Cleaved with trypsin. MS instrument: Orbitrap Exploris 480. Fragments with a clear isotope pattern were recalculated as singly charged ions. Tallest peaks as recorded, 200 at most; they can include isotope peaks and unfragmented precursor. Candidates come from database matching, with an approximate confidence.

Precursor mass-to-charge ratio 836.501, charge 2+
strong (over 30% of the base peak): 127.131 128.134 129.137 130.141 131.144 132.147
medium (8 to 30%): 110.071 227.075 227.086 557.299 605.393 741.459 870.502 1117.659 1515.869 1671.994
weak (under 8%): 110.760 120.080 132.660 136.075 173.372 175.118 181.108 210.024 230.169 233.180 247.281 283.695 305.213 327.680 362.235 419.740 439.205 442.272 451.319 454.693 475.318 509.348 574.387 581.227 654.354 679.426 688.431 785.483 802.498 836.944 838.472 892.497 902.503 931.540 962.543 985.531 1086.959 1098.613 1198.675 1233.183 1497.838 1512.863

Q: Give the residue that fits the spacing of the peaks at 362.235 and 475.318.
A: The separation is 113.083, consistent with leucine or isoleucine (L/I) at residue mass 113.084.

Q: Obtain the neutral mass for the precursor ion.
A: Mass (neutral) 1670.987 Da, computed as (m/z − 1.00728) × 2.

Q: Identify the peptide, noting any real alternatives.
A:
1. [+304.2071]-GIVLDEPSVVAIR - 99%

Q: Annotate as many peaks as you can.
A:
  175.118 y(1) +R
  741.459 y(7)
  870.502 y(8) +E
  985.531 y(9) +D
  1098.613 y(10) +L
  362.235 b(1) +[+304.2071]-G
  475.318 b(2) +I
  574.387 b(3) +V
  802.498 b(5) +LD
  931.540 b(6) +E
  1671.994 precursor
  305.213 whole tag
  127.131 reporter ion
  128.134 reporter ion
  129.137 reporter ion
  130.141 reporter ion
  131.144 reporter ion
  132.147 reporter ion

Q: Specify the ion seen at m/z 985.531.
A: m/z 985.531 is y(9): the last 9 residues (DEPSVVAIR), charge 1+.